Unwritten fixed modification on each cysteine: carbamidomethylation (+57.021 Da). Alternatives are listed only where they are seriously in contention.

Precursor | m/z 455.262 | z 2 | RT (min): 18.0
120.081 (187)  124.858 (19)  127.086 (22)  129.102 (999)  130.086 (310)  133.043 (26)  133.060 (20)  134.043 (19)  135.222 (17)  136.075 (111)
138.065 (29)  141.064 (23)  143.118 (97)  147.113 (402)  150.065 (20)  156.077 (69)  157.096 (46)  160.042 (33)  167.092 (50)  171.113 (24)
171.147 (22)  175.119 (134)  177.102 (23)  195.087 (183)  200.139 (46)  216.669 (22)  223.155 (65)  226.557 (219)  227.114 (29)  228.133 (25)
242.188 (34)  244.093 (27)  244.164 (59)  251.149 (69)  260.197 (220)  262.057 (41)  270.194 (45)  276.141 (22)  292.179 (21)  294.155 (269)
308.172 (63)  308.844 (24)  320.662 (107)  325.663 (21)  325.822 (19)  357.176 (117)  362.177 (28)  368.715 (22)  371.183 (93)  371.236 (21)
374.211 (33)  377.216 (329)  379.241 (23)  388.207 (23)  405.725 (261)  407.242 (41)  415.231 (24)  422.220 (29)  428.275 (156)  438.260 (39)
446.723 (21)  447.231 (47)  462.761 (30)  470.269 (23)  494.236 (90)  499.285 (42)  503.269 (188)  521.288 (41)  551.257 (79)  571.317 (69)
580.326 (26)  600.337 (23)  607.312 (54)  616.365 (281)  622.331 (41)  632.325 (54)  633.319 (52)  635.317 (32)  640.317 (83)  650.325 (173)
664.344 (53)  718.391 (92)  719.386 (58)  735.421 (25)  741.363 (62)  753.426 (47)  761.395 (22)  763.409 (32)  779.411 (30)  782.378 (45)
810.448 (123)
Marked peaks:
147.113	y_1
260.197	y_2
616.365	y_5
753.426	y_6
377.216	y_6++
810.448	y_7
405.725	y_7++
157.096	b_2
294.155	b_3
407.242	b_4
521.288	b_5
650.325	b_6
325.663	b_6++
763.409	b_7
130.086	y_1-NH3
242.188	y_2-H2O
371.236	y_3-H2O
735.421	y_6-H2O
276.141	b_3-H2O
503.269	b_5-H2O
632.325	b_6-H2O
129.102	a_2
622.331	a_6
167.092	int(GH-CO)
195.087	int(GH)
200.139	int(IN-CO)
223.155	int(HI-CO)
228.133	int(IN)
244.093	int(NE)
251.149	int(HI)
308.172	int(GHI)
357.176	int(INE)
494.236	int(HINE)
Best hit: VGHINELK - secure, 99%
Formula: C40H68N12O12
Calculated mass: 908.5080 Da
Explained intensity: 62%
Bonds covered: 7 of 7
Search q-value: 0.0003
Protein's organism: Fervidobacterium changbaicum

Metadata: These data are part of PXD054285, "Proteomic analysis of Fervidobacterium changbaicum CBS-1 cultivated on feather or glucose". Species of origin: Fervidobacterium changbaicum. The sample: strain: CBS-1; genome: CP026721. Enzyme: trypsin. Instrument: Orbitrap Exploris 480.